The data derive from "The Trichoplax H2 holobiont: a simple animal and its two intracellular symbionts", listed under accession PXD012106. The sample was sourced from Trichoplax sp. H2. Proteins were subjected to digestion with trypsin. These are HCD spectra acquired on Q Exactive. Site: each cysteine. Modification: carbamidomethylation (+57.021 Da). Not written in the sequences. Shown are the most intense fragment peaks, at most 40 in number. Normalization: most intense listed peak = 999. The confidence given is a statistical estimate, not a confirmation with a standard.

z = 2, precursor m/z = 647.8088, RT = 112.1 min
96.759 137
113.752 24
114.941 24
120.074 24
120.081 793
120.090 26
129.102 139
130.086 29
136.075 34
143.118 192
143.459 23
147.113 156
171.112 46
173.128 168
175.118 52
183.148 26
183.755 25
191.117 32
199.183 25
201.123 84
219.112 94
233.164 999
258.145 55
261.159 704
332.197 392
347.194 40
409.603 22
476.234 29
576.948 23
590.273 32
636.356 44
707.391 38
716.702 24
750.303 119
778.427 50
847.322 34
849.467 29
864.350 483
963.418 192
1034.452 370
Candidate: LFAVNCNEAEK, confident
PTMs: only the fixed ones | Precursor error: +0.5 ppm | Backbone bonds with an ion: 8 of 10 | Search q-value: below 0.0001 | Protein: Thioredoxin domain-containing protein (TRIADDRAFT_53799, B3RQ72)
Fragment ions:
m/z 147.113: y1
m/z 347.194: y3
m/z 476.234: y4
m/z 590.273: y5
m/z 750.303: y6
m/z 864.350: y7
m/z 963.418: y8
m/z 1034.452: y9
m/z 261.159: b2
m/z 332.197: b3
m/z 129.102: y1-18
m/z 130.086: y1-17
m/z 258.145: y2-18
m/z 847.322: y7-17
m/z 233.164: a2
m/z 143.118: internal-AV-28
m/z 171.112: internal-AV
m/z 191.117: internal-FA-28
m/z 219.112: internal-FA
m/z 120.081: imm(F)